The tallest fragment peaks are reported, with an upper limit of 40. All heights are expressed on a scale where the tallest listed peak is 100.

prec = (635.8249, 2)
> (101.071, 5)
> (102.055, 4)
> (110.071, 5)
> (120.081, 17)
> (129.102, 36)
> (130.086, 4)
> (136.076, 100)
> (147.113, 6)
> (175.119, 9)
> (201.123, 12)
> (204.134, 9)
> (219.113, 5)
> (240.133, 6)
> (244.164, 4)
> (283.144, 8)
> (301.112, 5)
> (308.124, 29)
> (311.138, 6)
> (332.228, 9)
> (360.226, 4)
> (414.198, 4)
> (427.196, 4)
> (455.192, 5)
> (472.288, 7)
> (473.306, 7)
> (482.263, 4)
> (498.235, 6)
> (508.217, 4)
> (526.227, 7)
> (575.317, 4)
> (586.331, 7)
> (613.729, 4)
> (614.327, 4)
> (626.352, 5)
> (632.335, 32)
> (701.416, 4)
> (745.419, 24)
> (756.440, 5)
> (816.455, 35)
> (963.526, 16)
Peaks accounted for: y1 147.113 | y2 204.134 | y3 332.228 | y5 575.317 | y6 632.335 | y7 745.419 | y8 816.455 | y9 963.526 | y9++ 482.263 | b3 308.124 | b4 455.192 | b5 526.227 | y1-H2O 129.102 | y1-NH3 130.086 | y6-H2O 614.327 | b5-H2O 508.217 | a4 427.196 | a5 498.235 | internal-FA 219.113 | internal-YF-CO 283.144 | internal-GNE 301.112 | internal-YF 311.138 | internal-LGNE 414.198 | imm. E 102.055 | imm. F 120.081 | imm. Y 136.076
Top hit: SGYFALGNEKGK [0.99]
Modified residues: none | Elemental formula: C57H87N15O18 | Precursor mass error: -0.1 ppm | Bonds covered: 8 of 11 | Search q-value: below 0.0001 | Source protein: U3 small nucleolar RNA-associated protein 18 homolog (UTP18, Q9Y5J1) | Residues: 533-544 | Precursor neutral mass: 1269.635 Da

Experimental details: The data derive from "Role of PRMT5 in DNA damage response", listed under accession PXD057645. organism=Homo sapiens. Digestion of the proteins employed trypsin. Instrument and fragmentation method: Orbitrap Exploris 240, HCD.